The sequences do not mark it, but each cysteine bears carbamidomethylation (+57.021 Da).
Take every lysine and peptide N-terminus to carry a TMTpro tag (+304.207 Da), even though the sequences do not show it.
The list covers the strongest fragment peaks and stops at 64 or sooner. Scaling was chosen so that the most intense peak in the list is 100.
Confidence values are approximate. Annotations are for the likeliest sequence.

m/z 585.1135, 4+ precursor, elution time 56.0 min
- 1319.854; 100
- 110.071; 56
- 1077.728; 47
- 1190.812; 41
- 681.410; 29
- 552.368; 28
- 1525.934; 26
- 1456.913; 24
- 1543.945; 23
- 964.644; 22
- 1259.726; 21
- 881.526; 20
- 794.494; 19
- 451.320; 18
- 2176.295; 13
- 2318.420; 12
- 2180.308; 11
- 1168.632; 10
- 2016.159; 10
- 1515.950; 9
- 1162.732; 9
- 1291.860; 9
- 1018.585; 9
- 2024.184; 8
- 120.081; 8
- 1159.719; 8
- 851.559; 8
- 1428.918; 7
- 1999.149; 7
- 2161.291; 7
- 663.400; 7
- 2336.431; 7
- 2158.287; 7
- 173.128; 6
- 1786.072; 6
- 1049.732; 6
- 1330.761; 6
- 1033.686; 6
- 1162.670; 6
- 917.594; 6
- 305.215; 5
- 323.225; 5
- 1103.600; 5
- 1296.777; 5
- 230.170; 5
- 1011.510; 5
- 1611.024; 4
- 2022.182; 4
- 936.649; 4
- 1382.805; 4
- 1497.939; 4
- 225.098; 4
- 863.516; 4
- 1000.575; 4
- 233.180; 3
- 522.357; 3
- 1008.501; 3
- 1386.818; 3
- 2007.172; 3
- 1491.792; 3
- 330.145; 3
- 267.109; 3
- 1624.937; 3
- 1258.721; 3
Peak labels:
m/z 110.071: Imm-H
m/z 225.098: internal HS
m/z 267.109: internal EH
m/z 305.215: whole tag
m/z 451.320: y1
m/z 552.368: y2
m/z 663.400: y3-18
m/z 681.410: y3
m/z 794.494: y4
m/z 851.559: b2
m/z 863.516: y5-18
m/z 881.526: y5
m/z 936.649: a3
m/z 964.644: b3
m/z 1000.575: y6-18
m/z 1018.585: y6
m/z 1049.732: a4
m/z 1077.728: b4
m/z 1190.812: b5
m/z 1291.860: a6
m/z 1319.854: b6
m/z 1428.918: a7
m/z 1456.913: b7
m/z 1515.950: a8
m/z 1525.934: b8-18
m/z 1543.945: b8
m/z 1786.072: b10
Proposed peptides:
1. KNLLLEHSLETK (confidence 99%)
Modified residues: only the fixed ones
Elemental formula: C87[13C]21H184N20[15N]6O29
Matched intensity: 69%
Bond coverage: 10 of 11
From protein: Vacuolar protein sorting-associated protein 37A (Vps37a, A6JPV3)
Residues: 283-294

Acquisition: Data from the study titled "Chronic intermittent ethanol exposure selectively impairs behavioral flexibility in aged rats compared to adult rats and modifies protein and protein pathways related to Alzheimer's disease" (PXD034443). The sample was prepared from Rattus norvegicus. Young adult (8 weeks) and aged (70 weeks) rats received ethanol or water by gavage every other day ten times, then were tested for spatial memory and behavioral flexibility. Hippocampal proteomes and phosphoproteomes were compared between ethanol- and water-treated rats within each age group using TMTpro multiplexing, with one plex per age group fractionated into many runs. Recorded for this sample: material: hippocampus; time: aged (70 weeks old at start); tmt mix: ethanol gavage and water gavage rats; fraction: 14. The peptides come from proteins digested with trypsin. Recorded on Q Exactive HF.